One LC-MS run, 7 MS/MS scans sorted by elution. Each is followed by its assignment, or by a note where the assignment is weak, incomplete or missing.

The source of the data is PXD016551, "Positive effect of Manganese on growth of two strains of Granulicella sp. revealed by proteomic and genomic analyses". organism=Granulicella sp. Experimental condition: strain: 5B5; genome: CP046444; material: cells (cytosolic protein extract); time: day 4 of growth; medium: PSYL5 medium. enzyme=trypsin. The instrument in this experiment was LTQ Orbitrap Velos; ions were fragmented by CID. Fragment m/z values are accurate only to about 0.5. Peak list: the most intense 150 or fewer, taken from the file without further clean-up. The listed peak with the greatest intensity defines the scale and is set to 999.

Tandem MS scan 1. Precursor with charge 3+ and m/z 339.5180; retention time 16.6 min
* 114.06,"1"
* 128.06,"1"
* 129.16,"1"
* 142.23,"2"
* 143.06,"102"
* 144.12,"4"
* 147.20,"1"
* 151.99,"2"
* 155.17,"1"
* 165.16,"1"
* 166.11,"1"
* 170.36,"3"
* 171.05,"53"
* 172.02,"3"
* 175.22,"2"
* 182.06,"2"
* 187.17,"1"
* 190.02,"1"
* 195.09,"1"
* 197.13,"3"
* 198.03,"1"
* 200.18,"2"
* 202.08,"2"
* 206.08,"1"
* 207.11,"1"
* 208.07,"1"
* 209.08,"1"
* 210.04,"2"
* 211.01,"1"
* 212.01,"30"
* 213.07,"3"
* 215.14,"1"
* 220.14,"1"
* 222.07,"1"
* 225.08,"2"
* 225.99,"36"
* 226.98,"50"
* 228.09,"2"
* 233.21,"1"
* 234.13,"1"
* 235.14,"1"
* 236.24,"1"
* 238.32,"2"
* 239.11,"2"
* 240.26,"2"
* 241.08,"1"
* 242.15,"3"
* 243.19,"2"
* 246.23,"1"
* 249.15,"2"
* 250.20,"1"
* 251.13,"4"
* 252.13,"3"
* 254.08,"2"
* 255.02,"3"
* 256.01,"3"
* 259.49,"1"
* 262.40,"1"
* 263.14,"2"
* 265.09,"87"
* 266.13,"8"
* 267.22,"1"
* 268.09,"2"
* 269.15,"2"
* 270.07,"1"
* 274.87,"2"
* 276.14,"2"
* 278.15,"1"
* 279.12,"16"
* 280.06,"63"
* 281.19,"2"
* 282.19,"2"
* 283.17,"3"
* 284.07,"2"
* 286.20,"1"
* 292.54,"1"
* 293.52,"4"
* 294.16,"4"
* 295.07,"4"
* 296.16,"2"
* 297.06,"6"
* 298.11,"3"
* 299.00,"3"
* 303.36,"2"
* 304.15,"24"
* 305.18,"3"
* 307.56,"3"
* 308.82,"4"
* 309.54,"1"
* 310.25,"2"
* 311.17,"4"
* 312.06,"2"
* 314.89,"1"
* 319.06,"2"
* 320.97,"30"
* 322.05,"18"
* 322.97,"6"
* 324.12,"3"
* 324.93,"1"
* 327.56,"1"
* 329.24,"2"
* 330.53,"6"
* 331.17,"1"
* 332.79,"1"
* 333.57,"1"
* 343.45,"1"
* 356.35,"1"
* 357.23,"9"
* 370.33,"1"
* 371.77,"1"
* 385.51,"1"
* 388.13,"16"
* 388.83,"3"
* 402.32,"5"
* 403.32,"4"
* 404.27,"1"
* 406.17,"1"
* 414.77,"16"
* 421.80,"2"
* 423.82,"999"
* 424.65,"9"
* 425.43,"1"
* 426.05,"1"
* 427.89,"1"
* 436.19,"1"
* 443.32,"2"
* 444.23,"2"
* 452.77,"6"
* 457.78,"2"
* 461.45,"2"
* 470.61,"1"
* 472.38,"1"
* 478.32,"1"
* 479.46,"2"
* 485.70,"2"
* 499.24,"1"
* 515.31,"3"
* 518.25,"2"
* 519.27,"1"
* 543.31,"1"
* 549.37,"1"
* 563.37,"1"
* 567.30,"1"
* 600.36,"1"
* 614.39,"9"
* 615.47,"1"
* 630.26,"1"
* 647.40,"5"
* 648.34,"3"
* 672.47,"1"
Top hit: GIAKEDVER
ID confidence: 0.90
Next best: nothing close
Chemical formula: C42H73N13O16; Cleavages seen: 2 of 8; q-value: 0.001; Stretches of unproven order: G1-I2, A3-V7, E8-R9
Explained peaks:
* 143.06 = a2+
* 171.05 = b2+
* 304.15 = y2+
* 423.82 = y7++

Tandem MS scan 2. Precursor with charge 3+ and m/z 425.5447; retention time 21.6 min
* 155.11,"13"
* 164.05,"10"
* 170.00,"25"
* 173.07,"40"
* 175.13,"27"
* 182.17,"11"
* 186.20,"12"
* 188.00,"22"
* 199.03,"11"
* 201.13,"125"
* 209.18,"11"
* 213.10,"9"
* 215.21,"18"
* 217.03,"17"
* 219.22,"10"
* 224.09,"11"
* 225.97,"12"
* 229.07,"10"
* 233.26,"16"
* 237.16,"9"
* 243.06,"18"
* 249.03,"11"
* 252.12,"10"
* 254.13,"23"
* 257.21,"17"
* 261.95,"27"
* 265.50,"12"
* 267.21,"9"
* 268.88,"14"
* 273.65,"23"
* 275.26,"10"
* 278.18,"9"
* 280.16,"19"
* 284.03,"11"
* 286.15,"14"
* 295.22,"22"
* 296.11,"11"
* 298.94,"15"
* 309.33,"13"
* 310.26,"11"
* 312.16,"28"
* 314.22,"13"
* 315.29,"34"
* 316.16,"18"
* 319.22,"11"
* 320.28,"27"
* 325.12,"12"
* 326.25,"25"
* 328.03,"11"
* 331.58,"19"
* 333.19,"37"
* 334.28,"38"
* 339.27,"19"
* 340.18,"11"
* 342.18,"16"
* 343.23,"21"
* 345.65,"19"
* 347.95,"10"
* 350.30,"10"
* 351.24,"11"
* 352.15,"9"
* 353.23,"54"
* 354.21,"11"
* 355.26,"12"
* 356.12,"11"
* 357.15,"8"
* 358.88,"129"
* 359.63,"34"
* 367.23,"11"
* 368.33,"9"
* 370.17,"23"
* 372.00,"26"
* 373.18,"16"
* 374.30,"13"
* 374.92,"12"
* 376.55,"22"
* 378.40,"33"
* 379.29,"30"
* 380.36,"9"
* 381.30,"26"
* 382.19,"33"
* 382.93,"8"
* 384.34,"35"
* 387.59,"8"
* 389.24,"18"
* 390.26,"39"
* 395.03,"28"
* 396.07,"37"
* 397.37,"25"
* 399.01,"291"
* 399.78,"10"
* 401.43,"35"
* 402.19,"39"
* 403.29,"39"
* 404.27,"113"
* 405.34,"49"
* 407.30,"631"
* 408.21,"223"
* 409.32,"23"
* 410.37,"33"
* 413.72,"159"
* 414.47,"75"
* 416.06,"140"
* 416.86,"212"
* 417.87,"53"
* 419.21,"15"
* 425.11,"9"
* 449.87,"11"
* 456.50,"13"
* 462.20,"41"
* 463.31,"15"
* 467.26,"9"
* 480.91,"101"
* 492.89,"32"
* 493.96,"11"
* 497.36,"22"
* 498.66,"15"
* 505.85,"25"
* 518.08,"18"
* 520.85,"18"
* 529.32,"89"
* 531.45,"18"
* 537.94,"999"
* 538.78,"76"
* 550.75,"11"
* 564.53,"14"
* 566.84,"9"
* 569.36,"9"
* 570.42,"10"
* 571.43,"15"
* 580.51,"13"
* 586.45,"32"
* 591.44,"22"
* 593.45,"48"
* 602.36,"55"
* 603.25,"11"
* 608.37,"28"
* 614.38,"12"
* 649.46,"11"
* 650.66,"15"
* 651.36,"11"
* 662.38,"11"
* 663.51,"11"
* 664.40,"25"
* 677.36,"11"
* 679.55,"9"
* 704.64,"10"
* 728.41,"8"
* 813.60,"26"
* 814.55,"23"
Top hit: AENM[+15.9949]PADNIKR
ID confidence: 0.99
Next best: nothing close
Chemical formula: C51H87N17O19S; Cleavages seen: 6 of 10; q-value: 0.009; Stretches of unproven order: A1-E2, A6-N8, I9-K10
Explained peaks:
* 173.07 = a2+
* 175.13 = y1+
* 201.13 = b2+
* 358.88 = y6++
* 407.30 = y7++
* 416.06 = y3+
* 462.20 = b4+
* 463.31 = b4+ 13C
* 480.91 = y8++
* 537.94 = y9++
* 813.60 = y7+

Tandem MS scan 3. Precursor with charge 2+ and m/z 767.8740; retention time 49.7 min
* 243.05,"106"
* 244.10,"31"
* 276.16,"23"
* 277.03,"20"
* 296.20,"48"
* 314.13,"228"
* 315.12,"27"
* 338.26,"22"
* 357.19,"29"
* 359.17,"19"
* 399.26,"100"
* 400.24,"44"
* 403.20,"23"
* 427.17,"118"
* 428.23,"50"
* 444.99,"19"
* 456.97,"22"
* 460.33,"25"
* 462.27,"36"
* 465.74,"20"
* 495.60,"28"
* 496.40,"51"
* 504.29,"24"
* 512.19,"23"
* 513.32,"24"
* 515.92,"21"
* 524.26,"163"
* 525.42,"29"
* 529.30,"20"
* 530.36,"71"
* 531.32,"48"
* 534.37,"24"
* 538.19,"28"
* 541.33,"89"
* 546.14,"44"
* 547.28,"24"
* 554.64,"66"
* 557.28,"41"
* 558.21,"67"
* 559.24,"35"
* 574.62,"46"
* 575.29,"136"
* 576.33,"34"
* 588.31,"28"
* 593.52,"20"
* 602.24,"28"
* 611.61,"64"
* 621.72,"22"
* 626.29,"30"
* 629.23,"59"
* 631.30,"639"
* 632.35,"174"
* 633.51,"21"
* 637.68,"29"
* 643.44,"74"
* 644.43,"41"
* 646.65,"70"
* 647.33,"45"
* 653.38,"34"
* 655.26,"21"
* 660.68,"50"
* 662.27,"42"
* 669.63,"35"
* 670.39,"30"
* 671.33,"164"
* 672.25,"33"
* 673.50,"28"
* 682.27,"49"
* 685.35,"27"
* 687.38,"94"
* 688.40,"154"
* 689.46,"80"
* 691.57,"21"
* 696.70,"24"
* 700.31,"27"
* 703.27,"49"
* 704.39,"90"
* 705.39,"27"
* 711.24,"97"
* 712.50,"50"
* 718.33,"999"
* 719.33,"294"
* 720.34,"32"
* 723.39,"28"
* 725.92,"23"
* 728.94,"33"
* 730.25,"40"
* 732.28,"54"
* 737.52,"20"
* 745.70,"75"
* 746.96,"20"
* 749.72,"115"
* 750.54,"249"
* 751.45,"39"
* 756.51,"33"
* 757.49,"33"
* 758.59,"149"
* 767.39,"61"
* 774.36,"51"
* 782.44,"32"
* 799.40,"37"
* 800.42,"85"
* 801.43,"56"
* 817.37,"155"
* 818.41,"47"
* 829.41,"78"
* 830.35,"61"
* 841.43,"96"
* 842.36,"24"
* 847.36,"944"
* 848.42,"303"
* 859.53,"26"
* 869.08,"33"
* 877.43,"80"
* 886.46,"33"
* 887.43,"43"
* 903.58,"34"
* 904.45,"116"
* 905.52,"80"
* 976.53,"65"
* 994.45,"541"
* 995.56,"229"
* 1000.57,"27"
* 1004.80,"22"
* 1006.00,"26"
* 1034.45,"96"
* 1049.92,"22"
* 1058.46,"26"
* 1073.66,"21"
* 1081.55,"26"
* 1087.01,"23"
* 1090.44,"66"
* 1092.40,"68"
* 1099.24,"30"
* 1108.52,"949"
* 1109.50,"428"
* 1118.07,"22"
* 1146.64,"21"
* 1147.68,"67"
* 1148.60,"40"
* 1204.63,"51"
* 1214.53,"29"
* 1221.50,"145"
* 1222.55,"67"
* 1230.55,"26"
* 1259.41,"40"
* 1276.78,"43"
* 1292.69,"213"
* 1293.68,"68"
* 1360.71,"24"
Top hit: IEAINFESPEETR
ID confidence: 0.99
Next best: nothing close
Chemical formula: C66H103N17O25; Cleavages seen: 10 of 12; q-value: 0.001; Stretches of unproven order: P9-E11
Explained peaks:
* 243.05 = b2+
* 276.16 = y2+
* 296.20 = b3-H2O+
* 314.13 = b3+
* 399.26 = a4+
* 427.17 = b4+
* 513.32 = a5+
* 524.26 = b5-NH3+
* 525.42 = b5-NH3+ 13C
* 541.33 = b5+
* 631.30 = y5+
* 632.35 = y5+ 13C
* 671.33 = b6-NH3+
* 672.25 = b6-NH3+ 13C
* 688.40 = b6+
* 689.46 = b6+ 13C
* 700.31 = y6-H2O+
* 711.24 = y12++
* 718.33 = y6+
* 719.33 = y6+ 13C
* 799.40 = b7-H2O+
* 800.42 = b7-NH3+
* 801.43 = b7-NH3+ 13C
* 817.37 = b7+
* 818.41 = b7+ 13C
* 829.41 = y7-H2O+
* 847.36 = y7+
* 848.42 = y7+ 13C
* 886.46 = b8-H2O+
* 887.43 = b8-NH3+
* 904.45 = b8+
* 905.52 = b8+ 13C
* 994.45 = y8+
* 995.56 = y8+ 13C
* 1090.44 = y9-H2O+
* 1108.52 = y9+
* 1109.50 = y9+ 13C
* 1221.50 = y10+
* 1222.55 = y10+ 13C
* 1292.69 = y11+
* 1293.68 = y11+ 13C
* 1360.71 = b12+

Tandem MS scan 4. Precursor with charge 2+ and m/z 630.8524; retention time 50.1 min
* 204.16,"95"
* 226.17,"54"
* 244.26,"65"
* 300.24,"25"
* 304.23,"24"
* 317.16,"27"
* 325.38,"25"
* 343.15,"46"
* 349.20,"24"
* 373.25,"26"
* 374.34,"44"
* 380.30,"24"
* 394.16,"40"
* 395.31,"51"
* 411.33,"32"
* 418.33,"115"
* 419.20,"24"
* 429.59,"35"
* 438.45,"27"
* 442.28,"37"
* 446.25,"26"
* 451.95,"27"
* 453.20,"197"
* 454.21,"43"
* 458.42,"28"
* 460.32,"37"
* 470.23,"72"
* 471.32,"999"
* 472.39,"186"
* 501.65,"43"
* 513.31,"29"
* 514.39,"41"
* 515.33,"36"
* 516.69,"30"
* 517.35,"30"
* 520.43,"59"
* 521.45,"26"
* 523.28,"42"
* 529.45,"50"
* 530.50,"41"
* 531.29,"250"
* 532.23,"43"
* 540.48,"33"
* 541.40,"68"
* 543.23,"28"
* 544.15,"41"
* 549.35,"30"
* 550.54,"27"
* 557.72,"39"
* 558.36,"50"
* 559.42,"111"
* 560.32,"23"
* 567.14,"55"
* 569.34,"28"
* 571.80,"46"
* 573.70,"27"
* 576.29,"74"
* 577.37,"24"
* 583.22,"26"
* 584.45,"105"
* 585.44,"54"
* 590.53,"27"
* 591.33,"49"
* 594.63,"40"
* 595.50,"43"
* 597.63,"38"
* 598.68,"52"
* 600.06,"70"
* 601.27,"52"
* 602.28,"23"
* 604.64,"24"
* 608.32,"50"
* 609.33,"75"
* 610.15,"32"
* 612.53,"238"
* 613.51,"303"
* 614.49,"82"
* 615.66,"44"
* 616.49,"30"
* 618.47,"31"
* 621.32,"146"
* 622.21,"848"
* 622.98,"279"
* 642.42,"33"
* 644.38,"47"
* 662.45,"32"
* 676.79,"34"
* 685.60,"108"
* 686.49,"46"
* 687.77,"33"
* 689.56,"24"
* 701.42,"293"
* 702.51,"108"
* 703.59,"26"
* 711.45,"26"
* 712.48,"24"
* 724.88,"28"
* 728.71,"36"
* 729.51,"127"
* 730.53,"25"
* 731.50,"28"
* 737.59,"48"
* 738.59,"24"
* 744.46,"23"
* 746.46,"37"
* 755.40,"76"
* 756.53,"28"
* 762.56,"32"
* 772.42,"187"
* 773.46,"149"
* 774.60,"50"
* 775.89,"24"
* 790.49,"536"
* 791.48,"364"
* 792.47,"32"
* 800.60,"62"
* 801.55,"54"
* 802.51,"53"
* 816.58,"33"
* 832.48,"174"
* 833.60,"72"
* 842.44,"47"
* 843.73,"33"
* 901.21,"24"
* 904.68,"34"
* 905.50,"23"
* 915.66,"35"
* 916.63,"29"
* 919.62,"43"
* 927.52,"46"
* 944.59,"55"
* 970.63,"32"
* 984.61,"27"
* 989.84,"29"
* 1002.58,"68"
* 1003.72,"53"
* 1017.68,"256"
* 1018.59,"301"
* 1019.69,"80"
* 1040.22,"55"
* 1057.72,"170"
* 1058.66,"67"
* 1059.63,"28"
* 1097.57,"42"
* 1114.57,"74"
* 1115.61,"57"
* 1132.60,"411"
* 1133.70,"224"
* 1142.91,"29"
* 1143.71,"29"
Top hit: KNGEFTIPGLGK
ID confidence: 0.50
Next best: KNGEFTIPGIGK 0.50
The sequence fits with Ile and with Leu.
Explained peaks, taking the likeliest candidate:
* 204.16 = y2+
* 226.17 = b2-NH3+
* 317.16 = y3+
* 374.34 = y4+
* 471.32 = y5+
* 472.39 = y5+ 13C
* 559.42 = b5-NH3+
* 560.32 = b5-NH3+ 13C
* 576.29 = b5+
* 577.37 = b5+ 13C
* 584.45 = y6+
* 585.44 = y6+ 13C
* 622.21 = precursor-H2O++
* 685.60 = y7+
* 686.49 = y7+ 13C
* 772.42 = b7-H2O+
* 790.49 = b7+
* 832.48 = y8+
* 833.60 = y8+ 13C
* 927.52 = b9-NH3+
* 1018.59 = y10+
* 1019.69 = y10+ 13C
* 1057.72 = b10+
* 1058.66 = b10+ 13C
* 1097.57 = b11-NH3+
* 1132.60 = y11+
* 1133.70 = y11+ 13C

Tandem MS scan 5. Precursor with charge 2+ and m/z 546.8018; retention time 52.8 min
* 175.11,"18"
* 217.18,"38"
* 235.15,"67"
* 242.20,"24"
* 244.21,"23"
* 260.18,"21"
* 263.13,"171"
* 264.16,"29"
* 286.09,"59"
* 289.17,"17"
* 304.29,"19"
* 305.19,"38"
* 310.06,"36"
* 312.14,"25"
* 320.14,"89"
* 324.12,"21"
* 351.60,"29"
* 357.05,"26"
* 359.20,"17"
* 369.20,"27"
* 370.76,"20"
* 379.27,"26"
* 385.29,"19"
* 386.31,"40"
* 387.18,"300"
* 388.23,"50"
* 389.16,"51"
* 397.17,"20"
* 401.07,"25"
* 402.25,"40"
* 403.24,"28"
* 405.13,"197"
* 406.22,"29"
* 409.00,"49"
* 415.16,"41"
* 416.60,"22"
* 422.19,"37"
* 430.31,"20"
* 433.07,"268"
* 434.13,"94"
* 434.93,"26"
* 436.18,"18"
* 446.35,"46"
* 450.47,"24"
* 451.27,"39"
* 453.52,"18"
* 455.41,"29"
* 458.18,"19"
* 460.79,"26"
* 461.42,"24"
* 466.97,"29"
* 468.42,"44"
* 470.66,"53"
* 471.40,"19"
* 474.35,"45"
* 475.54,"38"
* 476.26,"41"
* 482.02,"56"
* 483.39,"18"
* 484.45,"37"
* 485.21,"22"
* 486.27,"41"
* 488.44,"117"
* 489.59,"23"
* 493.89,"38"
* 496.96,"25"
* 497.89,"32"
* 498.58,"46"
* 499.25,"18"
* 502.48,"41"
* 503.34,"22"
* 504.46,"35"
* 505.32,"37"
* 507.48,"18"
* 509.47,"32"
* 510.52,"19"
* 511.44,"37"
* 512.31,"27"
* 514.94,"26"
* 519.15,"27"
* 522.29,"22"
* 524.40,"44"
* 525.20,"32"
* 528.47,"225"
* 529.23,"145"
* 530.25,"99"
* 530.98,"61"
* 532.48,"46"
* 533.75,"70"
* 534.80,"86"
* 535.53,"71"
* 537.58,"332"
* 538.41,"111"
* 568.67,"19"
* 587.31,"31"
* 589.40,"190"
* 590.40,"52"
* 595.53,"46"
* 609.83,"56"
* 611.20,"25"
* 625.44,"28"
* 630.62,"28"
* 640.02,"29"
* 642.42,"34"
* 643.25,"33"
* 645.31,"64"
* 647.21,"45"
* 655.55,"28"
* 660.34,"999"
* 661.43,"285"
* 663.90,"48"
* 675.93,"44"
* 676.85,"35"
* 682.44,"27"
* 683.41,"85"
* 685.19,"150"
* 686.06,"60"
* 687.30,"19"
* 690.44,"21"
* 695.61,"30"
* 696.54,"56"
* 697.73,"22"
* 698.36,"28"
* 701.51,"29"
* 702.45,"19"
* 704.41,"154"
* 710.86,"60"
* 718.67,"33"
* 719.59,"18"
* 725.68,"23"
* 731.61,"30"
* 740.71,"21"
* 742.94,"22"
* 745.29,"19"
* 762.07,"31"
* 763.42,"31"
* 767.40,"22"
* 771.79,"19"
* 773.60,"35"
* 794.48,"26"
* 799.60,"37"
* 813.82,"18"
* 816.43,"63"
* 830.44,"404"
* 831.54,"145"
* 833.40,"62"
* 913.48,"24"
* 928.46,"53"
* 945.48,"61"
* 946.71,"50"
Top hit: FDGIATVEIK
ID confidence: 0.99
Next best: nothing close
Chemical formula: C50H81N11O16; Cleavages seen: 7 of 9; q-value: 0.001; Stretches of unproven order: F1-D2, I9-K10
Explained peaks:
* 235.15 = a2+
* 260.18 = y2+
* 263.13 = b2+
* 320.14 = b3+
* 387.18 = y7++
* 389.16 = y3+
* 405.13 = a4+
* 433.07 = b4+
* 434.13 = b4+ 13C
* 486.27 = b5-H2O+
* 488.44 = y4+
* 489.59 = y4+ 13C
* 537.58 = precursor-H2O++
* 587.31 = b6-H2O+
* 589.40 = y5+
* 590.40 = y5+ 13C
* 660.34 = y6+
* 661.43 = y6+ 13C
* 704.41 = b7+
* 830.44 = y8+
* 831.54 = y8+ 13C
* 833.40 = b8+

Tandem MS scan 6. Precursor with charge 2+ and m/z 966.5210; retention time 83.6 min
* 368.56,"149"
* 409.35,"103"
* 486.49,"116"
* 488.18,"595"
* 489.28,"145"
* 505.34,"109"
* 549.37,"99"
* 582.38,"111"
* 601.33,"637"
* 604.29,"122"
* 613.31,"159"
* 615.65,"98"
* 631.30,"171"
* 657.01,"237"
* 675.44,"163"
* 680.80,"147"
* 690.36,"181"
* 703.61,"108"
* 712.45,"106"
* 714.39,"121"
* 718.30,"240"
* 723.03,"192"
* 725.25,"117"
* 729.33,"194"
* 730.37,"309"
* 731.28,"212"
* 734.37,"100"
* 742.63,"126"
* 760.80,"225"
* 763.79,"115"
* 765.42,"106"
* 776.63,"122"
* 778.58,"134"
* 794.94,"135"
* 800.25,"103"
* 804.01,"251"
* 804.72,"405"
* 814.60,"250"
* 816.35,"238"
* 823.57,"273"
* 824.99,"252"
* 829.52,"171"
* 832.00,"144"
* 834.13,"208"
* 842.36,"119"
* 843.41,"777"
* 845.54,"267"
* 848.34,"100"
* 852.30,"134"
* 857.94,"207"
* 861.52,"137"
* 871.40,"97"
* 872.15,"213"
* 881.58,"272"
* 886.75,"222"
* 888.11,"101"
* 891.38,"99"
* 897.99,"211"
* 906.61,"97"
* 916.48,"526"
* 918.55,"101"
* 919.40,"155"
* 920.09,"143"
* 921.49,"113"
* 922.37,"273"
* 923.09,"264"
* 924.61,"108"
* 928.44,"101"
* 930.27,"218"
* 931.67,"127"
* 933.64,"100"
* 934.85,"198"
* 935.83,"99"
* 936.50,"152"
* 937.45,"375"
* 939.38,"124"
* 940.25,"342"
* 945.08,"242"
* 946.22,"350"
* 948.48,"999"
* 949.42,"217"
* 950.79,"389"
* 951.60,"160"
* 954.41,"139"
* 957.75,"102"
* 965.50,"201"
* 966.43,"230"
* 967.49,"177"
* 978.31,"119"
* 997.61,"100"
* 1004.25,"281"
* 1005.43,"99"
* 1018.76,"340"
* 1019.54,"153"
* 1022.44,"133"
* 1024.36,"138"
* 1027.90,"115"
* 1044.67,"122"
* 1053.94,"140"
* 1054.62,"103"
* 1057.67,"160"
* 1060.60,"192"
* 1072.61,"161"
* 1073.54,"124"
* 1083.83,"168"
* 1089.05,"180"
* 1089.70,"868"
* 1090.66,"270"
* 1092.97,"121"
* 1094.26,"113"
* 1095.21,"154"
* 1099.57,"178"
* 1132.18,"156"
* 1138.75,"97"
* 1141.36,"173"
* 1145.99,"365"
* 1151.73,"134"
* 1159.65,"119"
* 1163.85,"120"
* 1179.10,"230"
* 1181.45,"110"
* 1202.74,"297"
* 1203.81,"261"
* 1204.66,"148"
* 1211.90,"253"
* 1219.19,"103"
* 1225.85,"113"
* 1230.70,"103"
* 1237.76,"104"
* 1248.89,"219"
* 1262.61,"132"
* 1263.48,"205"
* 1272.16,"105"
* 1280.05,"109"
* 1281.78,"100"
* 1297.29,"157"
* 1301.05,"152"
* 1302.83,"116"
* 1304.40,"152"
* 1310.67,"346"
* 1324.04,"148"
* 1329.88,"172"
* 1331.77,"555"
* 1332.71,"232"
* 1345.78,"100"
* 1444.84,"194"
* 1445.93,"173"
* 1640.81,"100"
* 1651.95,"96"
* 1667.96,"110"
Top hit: [-17.0265]-QTAGFLELLAETAVKETK
ID confidence: 0.98
Next best: nothing close
Chemical formula: C87H142N20O29; Cleavages seen: 7 of 17; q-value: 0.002; Stretches of unproven order: Q1-F5, L9-T12, K15-K18
Explained peaks:
* 488.18 = b5+
* 489.28 = b5+ 13C
* 505.34 = y4+
* 601.33 = b6+
* 604.29 = y5+
* 675.44 = y6+
* 712.45 = b7-H2O+
* 730.37 = b7+
* 843.41 = b8+
* 957.75 = precursor-H2O++
* 1072.61 = y10-NH3+
* 1073.54 = y10-NH3+ 13C
* 1089.70 = y10+
* 1090.66 = y10+ 13C
* 1202.74 = y11+
* 1203.81 = y11+ 13C
* 1310.67 = b13-H2O+
* 1331.77 = y12+
* 1332.71 = y12+ 13C
* 1444.84 = y13+
* 1445.93 = y13+ 13C

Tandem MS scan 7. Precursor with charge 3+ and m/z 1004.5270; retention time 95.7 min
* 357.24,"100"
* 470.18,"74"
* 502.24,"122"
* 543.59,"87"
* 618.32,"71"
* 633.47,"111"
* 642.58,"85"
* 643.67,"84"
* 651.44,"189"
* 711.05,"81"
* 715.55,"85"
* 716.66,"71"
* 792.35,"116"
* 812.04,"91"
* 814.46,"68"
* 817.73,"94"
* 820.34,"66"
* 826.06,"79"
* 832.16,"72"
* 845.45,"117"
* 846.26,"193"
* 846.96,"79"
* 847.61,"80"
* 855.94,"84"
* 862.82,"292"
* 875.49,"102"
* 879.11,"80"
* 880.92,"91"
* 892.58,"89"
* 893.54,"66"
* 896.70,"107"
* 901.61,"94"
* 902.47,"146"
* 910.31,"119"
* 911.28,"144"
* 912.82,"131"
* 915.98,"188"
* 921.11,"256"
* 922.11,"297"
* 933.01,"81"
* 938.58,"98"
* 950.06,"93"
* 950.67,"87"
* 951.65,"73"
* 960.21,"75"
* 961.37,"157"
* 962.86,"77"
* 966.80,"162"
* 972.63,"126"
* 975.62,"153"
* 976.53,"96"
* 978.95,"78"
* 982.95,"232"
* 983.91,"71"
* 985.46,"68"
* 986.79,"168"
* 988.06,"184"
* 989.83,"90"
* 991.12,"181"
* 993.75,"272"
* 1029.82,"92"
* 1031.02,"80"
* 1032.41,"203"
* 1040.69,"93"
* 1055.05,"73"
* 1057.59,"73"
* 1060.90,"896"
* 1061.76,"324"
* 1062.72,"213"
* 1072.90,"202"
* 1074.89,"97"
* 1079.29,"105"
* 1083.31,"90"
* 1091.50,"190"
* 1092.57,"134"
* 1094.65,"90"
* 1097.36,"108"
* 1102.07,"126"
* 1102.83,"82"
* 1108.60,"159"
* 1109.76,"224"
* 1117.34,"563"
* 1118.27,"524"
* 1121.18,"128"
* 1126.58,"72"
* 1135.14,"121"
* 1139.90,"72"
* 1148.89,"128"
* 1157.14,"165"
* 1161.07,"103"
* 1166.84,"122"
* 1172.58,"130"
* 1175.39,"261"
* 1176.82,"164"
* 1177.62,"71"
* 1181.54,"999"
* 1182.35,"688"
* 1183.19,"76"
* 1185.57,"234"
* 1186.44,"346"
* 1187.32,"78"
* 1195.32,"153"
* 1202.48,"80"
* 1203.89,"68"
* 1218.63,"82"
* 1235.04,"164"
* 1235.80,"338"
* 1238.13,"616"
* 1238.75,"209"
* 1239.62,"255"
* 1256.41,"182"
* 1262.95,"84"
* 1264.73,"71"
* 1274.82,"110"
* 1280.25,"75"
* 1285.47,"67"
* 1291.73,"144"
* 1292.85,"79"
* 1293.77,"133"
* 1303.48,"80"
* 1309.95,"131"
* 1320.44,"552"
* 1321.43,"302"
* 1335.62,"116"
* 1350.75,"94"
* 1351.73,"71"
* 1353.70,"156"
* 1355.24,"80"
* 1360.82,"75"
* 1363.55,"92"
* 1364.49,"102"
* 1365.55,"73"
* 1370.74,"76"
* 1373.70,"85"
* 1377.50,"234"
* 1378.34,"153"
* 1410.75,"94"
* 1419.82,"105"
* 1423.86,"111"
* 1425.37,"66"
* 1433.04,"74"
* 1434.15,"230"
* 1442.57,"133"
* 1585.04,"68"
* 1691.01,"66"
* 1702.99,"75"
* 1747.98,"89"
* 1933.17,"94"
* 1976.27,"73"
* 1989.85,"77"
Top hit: YSGTEIKLDGEEFLIMREEEVLGILK
ID confidence: 0.99
Next best: nothing close
Chemical formula: C135H219N31O44S; Cleavages seen: 12 of 25; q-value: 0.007; Stretches of unproven order: Y1-E5, D9-E11, F13-L14, I15-E19, I24-K26
Explained peaks:
* 642.58 = y6+
* 651.44 = b6+
* 715.55 = y12++
* 845.45 = y14++
* 875.49 = b8-NH3+
* 892.58 = b8+
* 910.31 = y15++
* 1060.90 = y18++
* 1117.34 = y19++
* 1121.18 = b19++
* 1181.54 = y20++
* 1185.57 = y10+ or b20++
* 1235.04 = b21++
* 1238.13 = y21++
* 1291.73 = b22++
* 1320.44 = b23++